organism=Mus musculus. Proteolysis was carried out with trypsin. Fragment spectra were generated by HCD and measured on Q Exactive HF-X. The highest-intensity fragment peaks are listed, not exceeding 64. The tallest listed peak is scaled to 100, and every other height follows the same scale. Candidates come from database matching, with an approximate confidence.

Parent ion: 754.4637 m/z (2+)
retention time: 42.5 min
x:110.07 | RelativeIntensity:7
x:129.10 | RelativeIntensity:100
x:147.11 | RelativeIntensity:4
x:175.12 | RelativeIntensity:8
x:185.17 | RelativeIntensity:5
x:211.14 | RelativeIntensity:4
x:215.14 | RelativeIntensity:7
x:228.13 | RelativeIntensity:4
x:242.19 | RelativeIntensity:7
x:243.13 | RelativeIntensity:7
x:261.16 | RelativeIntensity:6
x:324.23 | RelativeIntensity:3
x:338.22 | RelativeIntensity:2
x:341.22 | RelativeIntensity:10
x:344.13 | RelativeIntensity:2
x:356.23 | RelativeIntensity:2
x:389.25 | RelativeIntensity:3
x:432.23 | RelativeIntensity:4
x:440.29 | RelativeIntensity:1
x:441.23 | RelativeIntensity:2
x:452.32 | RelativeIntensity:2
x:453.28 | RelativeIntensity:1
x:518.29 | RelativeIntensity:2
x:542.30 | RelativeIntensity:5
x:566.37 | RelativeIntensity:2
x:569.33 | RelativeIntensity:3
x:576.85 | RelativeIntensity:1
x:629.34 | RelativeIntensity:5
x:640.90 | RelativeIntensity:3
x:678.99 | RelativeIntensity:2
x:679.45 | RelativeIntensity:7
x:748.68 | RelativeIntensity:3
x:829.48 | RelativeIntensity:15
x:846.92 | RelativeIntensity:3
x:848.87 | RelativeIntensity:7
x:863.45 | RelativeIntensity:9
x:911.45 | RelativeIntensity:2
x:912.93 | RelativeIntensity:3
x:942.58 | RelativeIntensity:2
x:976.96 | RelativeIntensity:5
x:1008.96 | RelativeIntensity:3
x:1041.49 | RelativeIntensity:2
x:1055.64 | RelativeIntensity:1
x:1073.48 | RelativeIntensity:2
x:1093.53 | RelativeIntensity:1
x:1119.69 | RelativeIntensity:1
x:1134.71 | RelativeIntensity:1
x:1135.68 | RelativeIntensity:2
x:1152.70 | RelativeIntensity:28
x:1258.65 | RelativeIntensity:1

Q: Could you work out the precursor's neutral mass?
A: 1506.913 Da, i.e. (m/z − 1.00728) × 2.

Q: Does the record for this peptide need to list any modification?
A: Negative.

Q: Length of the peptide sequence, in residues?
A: Number of residues: 14.

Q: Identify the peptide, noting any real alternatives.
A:
* GGLKPLIPTLEKNK, almost certain

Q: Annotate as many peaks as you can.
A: 129.10 y(1)-18, 147.11 y(1), 228.13 b(3), 261.16 y(2), 324.23 internal PLI, 338.22 b(4)-18, 356.23 b(4), 389.25 y(3), 441.23 internal PTLE, 452.32 internal LKPL, 453.28 b(5), 518.29 y(4), 566.37 b(6), 569.33 internal PTLEK, 576.85 y(10)^2+, 640.90 y(11)^2+, 679.45 b(7), 829.48 y(7), 1055.64 y(9), 1119.69 b(11), 1135.68 y(10)-17, 1152.70 y(10)
Looks chimeric with: VLQVKPMDMEETPHSPQAAR, charge 3, m/z 755.38; its peaks: 175.12 y(1), 341.22 b(3), 440.29 b(4), 542.30 y(5), 629.34 y(6), 863.45 y(8), 1093.53 y(10)